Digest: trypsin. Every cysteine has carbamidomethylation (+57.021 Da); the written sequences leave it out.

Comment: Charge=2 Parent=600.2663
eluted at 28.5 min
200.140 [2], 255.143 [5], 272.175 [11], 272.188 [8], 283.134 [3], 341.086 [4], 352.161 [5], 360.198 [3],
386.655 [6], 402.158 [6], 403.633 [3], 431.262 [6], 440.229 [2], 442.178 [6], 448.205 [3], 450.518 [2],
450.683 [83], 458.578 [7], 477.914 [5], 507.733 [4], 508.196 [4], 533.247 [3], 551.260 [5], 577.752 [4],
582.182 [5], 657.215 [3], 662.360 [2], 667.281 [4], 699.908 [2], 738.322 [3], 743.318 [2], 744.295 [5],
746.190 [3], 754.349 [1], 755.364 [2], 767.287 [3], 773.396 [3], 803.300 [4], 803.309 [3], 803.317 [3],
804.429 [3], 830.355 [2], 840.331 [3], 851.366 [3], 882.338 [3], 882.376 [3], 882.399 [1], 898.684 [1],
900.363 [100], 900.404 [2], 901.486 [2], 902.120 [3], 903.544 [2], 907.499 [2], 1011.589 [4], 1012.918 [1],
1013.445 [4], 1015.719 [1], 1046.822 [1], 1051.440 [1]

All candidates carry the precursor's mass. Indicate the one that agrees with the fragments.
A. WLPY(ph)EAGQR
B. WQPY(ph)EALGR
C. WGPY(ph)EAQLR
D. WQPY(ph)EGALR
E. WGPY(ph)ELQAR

A, that is, WLPY(ph)EAGQR. b and y ions with a match: 7 for A, 1 for B, 1 for C, 1 for D and 1 for E.

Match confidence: 95%
Identified fragments: y7 900.363 | y7++ 450.683 | a2 272.175 | y6++ 402.158 | y8 1013.445 | y6 803.309 | y3 360.198 | b6 840.331